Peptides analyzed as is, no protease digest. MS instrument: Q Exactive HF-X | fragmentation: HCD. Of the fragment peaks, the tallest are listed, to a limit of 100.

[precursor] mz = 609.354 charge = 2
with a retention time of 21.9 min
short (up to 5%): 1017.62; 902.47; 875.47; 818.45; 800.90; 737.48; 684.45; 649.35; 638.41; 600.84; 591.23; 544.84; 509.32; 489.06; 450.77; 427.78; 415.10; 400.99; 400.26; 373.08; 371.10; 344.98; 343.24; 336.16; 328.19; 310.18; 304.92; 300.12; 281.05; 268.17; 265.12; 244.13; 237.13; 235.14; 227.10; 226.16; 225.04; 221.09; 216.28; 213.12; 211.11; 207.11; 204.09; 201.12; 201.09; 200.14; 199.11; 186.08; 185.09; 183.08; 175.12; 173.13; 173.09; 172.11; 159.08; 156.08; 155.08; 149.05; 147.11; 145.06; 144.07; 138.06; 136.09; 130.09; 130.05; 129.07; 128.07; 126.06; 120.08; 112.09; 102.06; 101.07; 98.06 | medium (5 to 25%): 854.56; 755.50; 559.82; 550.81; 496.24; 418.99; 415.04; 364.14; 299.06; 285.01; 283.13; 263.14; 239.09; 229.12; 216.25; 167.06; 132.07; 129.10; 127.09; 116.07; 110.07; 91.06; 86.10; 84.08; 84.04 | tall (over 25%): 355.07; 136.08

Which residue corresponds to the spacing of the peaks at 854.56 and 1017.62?
Difference 163.06, in line with tyrosine (Y) (residue mass 163.06).

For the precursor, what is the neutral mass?
M = (m/z − 1.00728) × 2 = 1216.693 Da.

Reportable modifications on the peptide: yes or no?
Yes. On the peptide: acetylation on the N-terminus.

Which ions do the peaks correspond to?
84.08,K-NH3 immonium
102.06,a1
112.09,R-NH3 immonium
130.05,b1
136.08,Y immonium
173.09,a2
183.08,b2-H2O
201.09,b2
336.16,a3
343.24,y3
364.14,b3
400.26,y4
427.78,y8²⁺
509.32,y9²⁺
544.84,y10²⁺
550.81,b10²⁺
600.84,precursor-NH3²⁺
684.45,y6
755.50,y7
818.45,b7
854.56,y8
875.47,b8
1017.62,y9

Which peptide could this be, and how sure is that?
(ac)-SAYVARKGPKV [very strong]

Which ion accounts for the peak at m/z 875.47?
Peak m/z 875.47 -> b8: the first 8 residues (SAYVARKG), charge 1+.

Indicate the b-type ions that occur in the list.
b1, b2, b3, b7, b8 and b10.